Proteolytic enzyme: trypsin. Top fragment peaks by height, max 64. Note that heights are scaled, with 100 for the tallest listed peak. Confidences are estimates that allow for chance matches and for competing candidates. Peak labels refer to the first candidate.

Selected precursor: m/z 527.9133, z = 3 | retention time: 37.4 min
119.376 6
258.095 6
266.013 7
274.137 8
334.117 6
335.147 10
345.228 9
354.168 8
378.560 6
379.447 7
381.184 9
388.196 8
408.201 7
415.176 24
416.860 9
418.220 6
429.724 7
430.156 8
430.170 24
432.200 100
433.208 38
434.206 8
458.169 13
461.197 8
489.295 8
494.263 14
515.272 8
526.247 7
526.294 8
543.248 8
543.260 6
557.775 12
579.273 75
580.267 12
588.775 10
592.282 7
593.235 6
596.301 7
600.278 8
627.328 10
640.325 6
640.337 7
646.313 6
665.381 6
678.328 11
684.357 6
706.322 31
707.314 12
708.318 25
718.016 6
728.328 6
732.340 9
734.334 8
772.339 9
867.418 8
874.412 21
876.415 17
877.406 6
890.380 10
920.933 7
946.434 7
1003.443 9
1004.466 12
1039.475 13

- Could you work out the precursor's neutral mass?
  Computed: 1580.718 Da. Method: (m/z − 1.00728) × 3.

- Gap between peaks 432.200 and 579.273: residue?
  A difference of 147.073 is observed; it matches phenylalanine (F), residue mass 147.068.

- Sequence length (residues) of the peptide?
  The peptide has 12 residues.

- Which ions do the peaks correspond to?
  y(2) +C[+57.0215]R 335.147; y(3) +P 432.200; y(4) +F 579.273; y(5) +E 708.318; y(7) +PA 876.415; y(8) +Y 1039.475; y(9) 2+ +H 588.775; b(4) 543.260; b(5) +Y 706.322; b(7) +PA 874.412; b(8) +E 1003.443; y(3)-NH3 415.176; a(5) 678.328; int. YEHY 593.235

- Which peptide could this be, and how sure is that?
  LYEHYPAEFPC[+57.0215]R
Posterior probability: 0.99

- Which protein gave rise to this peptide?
  Probable helicase with zinc finger domain (HELZ, P42694), residues 848 to 859.

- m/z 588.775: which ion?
  The identity of the m/z 588.775 peak is y(9) 2+: the last 9 residues (HYPAEFPCR), charge 2+.

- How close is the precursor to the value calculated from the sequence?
  The error is +6.2 ppm relative to the theoretical m/z of 527.9100.